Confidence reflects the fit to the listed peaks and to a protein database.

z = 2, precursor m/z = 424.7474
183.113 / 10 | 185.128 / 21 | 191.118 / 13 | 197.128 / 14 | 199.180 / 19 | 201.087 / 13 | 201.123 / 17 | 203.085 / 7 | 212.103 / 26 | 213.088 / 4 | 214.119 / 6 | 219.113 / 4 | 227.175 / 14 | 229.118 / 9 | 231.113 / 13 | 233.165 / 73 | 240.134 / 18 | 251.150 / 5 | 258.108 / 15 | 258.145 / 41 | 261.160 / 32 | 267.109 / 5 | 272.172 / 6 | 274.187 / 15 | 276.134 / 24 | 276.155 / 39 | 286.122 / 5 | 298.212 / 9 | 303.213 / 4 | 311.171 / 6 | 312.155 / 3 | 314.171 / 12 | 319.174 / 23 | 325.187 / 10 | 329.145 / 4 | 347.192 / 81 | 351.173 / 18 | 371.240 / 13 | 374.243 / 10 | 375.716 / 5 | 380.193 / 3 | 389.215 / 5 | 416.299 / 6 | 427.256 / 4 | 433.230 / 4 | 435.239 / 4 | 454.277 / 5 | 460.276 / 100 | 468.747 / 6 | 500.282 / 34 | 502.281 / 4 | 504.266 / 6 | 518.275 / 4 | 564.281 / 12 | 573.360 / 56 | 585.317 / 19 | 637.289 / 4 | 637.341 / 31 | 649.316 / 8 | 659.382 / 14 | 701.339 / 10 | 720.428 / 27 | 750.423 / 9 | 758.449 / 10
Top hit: GAFIIAEK [99%]
Mods: none | Species: Chlorobaculum tepidum | Neutral mass: 847.480 Da
Interpreted peaks: 460.276 (y4), 347.192 (y3), 573.360 (y5), 258.145 (y2-H2O), 276.155 (y2), 720.428 (y6), 276.134 (b3), 314.171 (int(IAE)), 374.243 (int(FII)), 298.212 (int(IIA)), 389.215 (b4), 427.256 (int(IIAE))

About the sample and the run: Organism of origin: Chlorobaculum tepidum TLS. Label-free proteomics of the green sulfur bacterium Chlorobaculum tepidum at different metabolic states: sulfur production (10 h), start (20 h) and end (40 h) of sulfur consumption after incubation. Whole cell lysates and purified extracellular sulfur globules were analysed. Recorded for this sample: material: whole cell lysate; time: 20 hours post incubation. Proteins were cut into peptides with trypsin. The data were collected using HCD fragmentation.